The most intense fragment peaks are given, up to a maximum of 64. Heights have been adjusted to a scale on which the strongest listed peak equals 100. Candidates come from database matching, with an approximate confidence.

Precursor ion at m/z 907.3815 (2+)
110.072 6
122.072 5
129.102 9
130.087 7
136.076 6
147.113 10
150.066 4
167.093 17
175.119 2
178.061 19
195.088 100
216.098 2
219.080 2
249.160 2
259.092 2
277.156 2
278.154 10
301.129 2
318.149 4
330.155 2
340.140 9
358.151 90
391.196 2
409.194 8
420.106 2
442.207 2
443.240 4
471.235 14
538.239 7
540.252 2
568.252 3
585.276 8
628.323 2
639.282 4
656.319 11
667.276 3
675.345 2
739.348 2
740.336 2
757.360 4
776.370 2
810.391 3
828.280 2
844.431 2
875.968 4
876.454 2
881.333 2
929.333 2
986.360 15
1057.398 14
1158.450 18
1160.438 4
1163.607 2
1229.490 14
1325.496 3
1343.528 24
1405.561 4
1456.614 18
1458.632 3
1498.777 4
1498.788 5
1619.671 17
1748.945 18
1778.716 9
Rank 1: no peptide assigned
Observed mass: 1812.748 Da

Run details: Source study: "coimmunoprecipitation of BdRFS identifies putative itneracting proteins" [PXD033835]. Sample origin: Brachypodium distachyon. Recorded for this sample: material: leaf; health: healthy; extract: co-immunoprecipitation eluate, in-gel trypsin digest. Protease for the digest: trypsin. MS/MS acquired on Q Exactive HF. The software merged each recognised isotope cluster into one peak at charge 1.